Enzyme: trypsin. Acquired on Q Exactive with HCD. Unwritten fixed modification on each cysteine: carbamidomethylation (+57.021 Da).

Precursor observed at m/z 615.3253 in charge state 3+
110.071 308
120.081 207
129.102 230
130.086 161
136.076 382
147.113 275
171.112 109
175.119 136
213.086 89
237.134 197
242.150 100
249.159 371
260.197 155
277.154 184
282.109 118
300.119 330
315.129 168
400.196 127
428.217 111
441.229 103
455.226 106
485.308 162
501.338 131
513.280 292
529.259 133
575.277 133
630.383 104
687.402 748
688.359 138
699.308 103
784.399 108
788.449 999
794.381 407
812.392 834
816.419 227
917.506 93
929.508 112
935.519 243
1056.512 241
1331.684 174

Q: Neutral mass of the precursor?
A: By the relation M = (m/z − 1.00728) × 3, M is 1842.954 Da.

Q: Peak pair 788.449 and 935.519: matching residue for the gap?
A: It works out to 147.070, which fits phenylalanine (F) (residue mass 147.068).

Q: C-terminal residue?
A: Lysine, i.e. K.

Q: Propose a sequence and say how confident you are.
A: LYVHPDSPFTGEQLLK (prob. 0.99)

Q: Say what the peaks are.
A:
- y1, 147.113
- y2, 260.197
- y4, 501.338
- y5, 630.383
- y6, 687.402
- y7, 788.449
- y8, 935.519
- y12, 1331.684
- b2, 277.154
- b4, 513.280
- b7, 812.392
- b8++, 455.226
- b9, 1056.512
- y1-H2O, 129.102
- y1-NH3, 130.086
- y8-H2O, 917.506
- b7-H2O, 794.381
- a2, 249.159
- a7, 784.399
- internal PD, 213.086
- internal VH, 237.134
- internal QL, 242.150
- internal PDS-H2O, 282.109
- internal PDS, 300.119
- internal GEQ, 315.129
- internal YVH, 400.196
- Imm-H, 110.071
- Imm-F, 120.081
- Imm-Y, 136.076

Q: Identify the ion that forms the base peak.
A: m/z 788.449 is labelled y7, which refers to the last 7 residues (TGEQLLK), charge 1+.

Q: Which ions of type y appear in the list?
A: y1, y2, y4, y5, y6, y7, y8 and y12.